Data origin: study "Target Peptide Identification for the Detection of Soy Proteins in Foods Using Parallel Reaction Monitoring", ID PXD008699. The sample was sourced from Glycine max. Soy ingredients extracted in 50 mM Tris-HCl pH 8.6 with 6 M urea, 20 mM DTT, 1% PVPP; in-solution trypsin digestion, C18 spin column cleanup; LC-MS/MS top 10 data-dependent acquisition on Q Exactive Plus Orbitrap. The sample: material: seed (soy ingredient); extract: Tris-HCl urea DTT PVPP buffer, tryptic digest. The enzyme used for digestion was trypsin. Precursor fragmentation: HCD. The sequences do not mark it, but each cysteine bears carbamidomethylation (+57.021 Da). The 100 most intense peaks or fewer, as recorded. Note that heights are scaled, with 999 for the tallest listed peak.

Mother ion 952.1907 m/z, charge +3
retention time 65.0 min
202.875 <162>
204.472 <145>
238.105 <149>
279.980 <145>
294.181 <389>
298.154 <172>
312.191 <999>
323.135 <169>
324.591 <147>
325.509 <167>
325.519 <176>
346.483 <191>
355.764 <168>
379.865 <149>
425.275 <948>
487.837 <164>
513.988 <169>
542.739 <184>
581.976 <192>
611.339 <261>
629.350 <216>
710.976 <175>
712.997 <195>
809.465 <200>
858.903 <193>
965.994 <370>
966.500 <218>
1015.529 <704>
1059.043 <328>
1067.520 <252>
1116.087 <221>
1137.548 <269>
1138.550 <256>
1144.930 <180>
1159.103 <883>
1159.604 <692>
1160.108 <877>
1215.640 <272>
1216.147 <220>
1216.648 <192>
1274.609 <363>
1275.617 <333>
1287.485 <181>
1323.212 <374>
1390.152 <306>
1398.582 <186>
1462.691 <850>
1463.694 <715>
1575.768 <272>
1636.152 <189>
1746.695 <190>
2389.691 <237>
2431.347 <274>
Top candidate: LPTLISLSVIEILSTHASDEVYLGQR (90%)
Chemical formula: C128H212N32O41
Error: +0.5 ppm
Share of listed intensity explained: 61%
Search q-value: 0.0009
Measured neutral mass: 2853.550 Da
Order not fixed by the main ion series: L1-T3, S6-L7, I10-I12, S14-T15, A17-R26
Labelled peaks: 312.191 b(3) | 425.275 b(4) | 1159.103 y(21)^2 | 1160.108 y(21)^2 iso2 | 1462.691 y(13) | 1463.694 y(13) iso1 | 1015.529 y(18)^2 | 1159.604 y(21)^2 iso1 | 294.181 b(3)-18 | 965.994 y(17)^2 | 1274.609 y(11) | 1275.617 y(11) iso1 | 1059.043 y(19)^2 | 1215.640 y(22)^2 | 1575.768 y(14) | 1137.548 y(10) | 1138.550 y(10) iso1 | 1216.147 y(22)^2 iso1 | 966.500 y(17)^2 iso1 | 1216.648 y(22)^2 iso2